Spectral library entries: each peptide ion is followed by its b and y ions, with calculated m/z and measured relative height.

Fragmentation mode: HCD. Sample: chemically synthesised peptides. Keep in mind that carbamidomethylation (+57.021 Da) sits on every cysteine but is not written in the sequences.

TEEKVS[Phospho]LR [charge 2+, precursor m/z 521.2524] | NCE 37
175.119 36 y1
231.098 100 b2
288.203 41 y2
341.686 4 y5^2+
360.140 13 b3
406.207 2 y6^2+
455.201 9 y3
488.235 2 b4
554.270 3 y4
587.304 5 b5
682.365 6 y5
811.407 5 y6

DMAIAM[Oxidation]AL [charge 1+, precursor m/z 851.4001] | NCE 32
203.139 4 y2
247.075 38 b2
318.112 100 b3
350.174 23 y3
421.212 12 y4
431.196 23 b4
502.233 21 b5
534.296 3 y5
649.268 8 b6
720.305 3 b7

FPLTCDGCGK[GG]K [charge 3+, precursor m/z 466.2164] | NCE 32
147.113 63 y1
195.129 7 y2^2+
245.128 47 b2
303.655 21 y4^2+
358.213 22 b3
389.251 100 y2
446.272 63 y3
459.260 32 b4
469.695 11 y7^2+
606.303 71 y4
619.291 25 b5
625.287 13 y10^2+
663.324 37 y5
734.318 26 b6
778.351 25 y6
791.339 10 b7
938.382 15 y7
1039.430 24 y8

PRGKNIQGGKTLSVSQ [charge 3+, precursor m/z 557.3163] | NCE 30
147.076 86 y1
234.108 100 y2
254.161 4 b2
277.164 2 b5^2+
333.177 5 y3
333.706 8 b6^2+
397.735 7 b7^2+
420.209 3 y4
426.246 3 b8^2+
439.278 5 b4
518.804 8 b10^2+
533.293 3 y5
553.320 7 b5
569.328 6 b11^2+
625.870 18 b12^2+
666.405 10 b6
669.386 38 b13^2+
718.920 75 b14^2+
762.436 58 y7
794.463 12 b7
851.485 3 b8
876.479 18 y9
908.506 3 b9
1004.537 2 y10
1036.601 2 b10

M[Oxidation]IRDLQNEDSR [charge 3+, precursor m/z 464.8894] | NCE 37
175.119 15 y1
262.151 100 y2
266.631 6 b4^2+
377.178 18 y3
417.228 1 b3
506.221 12 y4
532.255 26 b4
566.771 2 y9^2+
620.263 33 y5
623.313 1 y10^2+
645.339 15 b5
748.322 2 y6
773.397 6 b6

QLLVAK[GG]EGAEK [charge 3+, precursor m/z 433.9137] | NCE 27
147.113 24 y1
242.150 16 b2
276.155 12 y2
347.193 11 y3
355.234 13 b3
388.201 37 y6^2+
404.214 91 y4
423.719 74 y7^2+
454.302 6 b4
473.254 36 y8^2+
529.796 13 y9^2+
533.257 100 y5
775.394 19 y6
846.432 38 y7
945.500 8 y8

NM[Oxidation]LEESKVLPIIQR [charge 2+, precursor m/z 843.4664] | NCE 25
175.119 13 y1
262.086 33 b2
375.170 7 b3
504.212 28 b4
626.398 100 y5
633.255 9 b5
712.927 22 y12^2+
739.482 54 y6
786.445 8 y13^2+
838.551 64 y7
848.382 11 b7
947.450 35 b8
966.646 22 y8
1053.678 37 y9
1060.534 49 b9
1182.720 28 y10
1311.763 8 y11

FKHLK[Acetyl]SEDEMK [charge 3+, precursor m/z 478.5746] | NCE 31
147.113 62 y1
207.118 1 b3^2+
276.171 20 b2
278.153 82 y2
348.713 27 b5^2+
369.652 1 y6^2+
392.229 10 b6^2+
413.230 28 b3
454.705 15 y7^2+
456.751 10 b7^2+
511.247 7 y8^2+
514.264 52 b8^2+
522.223 38 y4
526.314 28 b4
578.785 28 b9^2+
579.777 56 y9^2+
643.824 46 y10^2+
651.265 27 y5
696.419 18 b5
738.297 100 y6
783.451 5 b6
908.403 27 y7
912.494 2 b7
1021.487 15 y8
1027.521 12 b8
1156.563 15 b9
1158.546 4 y9

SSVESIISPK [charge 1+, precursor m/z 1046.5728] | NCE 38
147.113 26 y1
175.071 16 b2
244.166 100 y2
274.140 30 b3
331.198 92 y3
403.182 38 b4
444.282 20 y4
490.214 38 b5
603.298 11 b6
644.398 10 y6